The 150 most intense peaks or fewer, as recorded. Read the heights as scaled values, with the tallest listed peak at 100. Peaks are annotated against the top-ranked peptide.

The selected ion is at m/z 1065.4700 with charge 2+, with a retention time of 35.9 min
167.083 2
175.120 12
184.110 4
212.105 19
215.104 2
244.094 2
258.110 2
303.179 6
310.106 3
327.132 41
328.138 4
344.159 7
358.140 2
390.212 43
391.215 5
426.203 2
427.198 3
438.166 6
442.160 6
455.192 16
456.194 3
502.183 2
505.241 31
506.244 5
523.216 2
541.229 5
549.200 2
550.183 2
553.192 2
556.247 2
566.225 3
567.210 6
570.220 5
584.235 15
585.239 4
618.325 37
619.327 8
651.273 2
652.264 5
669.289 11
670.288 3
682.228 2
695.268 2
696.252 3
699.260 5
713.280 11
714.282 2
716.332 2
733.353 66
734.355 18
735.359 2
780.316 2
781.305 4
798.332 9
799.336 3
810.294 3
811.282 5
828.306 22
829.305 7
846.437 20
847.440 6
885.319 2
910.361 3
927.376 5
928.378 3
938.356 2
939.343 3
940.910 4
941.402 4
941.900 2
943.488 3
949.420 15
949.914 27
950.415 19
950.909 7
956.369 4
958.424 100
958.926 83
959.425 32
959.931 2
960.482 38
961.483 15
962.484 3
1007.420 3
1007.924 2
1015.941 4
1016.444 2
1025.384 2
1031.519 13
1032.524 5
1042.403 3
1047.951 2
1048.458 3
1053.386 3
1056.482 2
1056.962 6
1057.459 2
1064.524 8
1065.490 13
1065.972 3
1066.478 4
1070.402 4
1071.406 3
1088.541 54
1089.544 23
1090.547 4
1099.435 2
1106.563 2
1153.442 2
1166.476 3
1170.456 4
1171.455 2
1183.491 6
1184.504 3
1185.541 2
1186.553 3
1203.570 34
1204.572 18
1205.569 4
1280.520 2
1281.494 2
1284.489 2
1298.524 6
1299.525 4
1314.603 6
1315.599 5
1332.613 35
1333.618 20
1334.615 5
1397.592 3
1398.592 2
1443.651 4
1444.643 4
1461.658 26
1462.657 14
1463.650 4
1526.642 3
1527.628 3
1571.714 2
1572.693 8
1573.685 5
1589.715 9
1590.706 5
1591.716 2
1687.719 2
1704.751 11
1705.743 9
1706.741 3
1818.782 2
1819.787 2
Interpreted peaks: y1 = 175.120, internal-PN-CO = 184.110, internal-PN = 212.105, b2 = 215.104, internal-DQ = 244.094, internal-QE = 258.110, y2 = 303.179, internal-DPN = 327.132, internal-DPN isotope = 328.138, internal-NDQ = 358.140, y3 = 390.212, y3 isotope = 391.215, b4 = 426.203, internal-DPND = 442.160, internal-PNDQ = 455.192, internal-PNDQ isotope = 456.194, internal-DQEE = 502.183, y4 = 505.241, y4 isotope = 506.244, b5-H2O = 523.216, b5 = 541.229, internal-PNDQE = 584.235, internal-PNDQE isotope = 585.239, y5 = 618.325, y5 isotope = 619.327, b6-H2O = 651.273, b6-NH3 = 652.264, b6 = 669.289, b6 isotope = 670.288, internal-PNDQEE = 713.280, internal-PNDQEE isotope = 714.282, y6-NH3 = 716.332, y6 = 733.353, y6 isotope = 734.355, y6 2nd isotope = 735.359, b7-H2O = 780.316, b7-NH3 = 781.305, b7 = 798.332, b7 isotope = 799.336, y7 = 846.437, y7 isotope = 847.440, b8 = 927.376, b8 isotope = 928.378, y17-H2O++ = 949.420, y17-NH3++ = 949.914, y17-NH3++ isotope = 950.415, y17-NH3++ 2nd isotope = 950.909, y17++ = 958.424, y17++ isotope = 958.926, y17++ 2nd isotope = 959.425, y17++ 3rd isotope = 959.931, y8 = 960.482, y8 isotope = 961.483, y8 2nd isotope = 962.484, y18-NH3++ = 1007.420, y18-NH3++ isotope = 1007.924, y18++ = 1015.941, y18++ isotope = 1016.444, b9-NH3 = 1025.384, y9 = 1031.519, y9 isotope = 1032.524, b9 = 1042.403, precursor-NH3++ = 1056.962, precursor-NH3++ isotope = 1057.459, y10 = 1088.541, y10 isotope = 1089.544, y10 2nd isotope = 1090.547, b10 = 1099.435, b11-NH3 = 1153.442, b11 = 1170.456, b11 isotope = 1171.455, y11-NH3 = 1186.553, y11 = 1203.570, y11 isotope = 1204.572, y11 2nd isotope = 1205.569, y12-H2O = 1314.603, y12-H2O isotope = 1315.599, y12 = 1332.613, y12 isotope = 1333.618, y12 2nd isotope = 1334.615, b13 = 1397.592, b13 isotope = 1398.592, y13-H2O = 1443.651, y13-H2O isotope = 1444.643, y13 = 1461.658, y13 isotope = 1462.657, y13 2nd isotope = 1463.650, y14-H2O = 1571.714, y14-NH3 = 1572.693, y14-NH3 isotope = 1573.685, y14 = 1589.715, y14 isotope = 1590.706, y14 2nd isotope = 1591.716, y15 = 1704.751, y15 isotope = 1705.743, y15 2nd isotope = 1706.741, y16 = 1818.782, y16 isotope = 1819.787
Peptide: VDPNDQEEDGANIDLDSQR (0.99)
Calculated mass: 2128.9145 Da; Precursor error: +5.1 ppm; Matched intensity: 86%; Protein: 26S proteasome regulatory subunit 6A (PSMC3, P17980); Organism: Homo sapiens; Precursor neutral mass: 2128.925 Da

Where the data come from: The sample originates from Homo sapiens. Fragmentation method: HCD.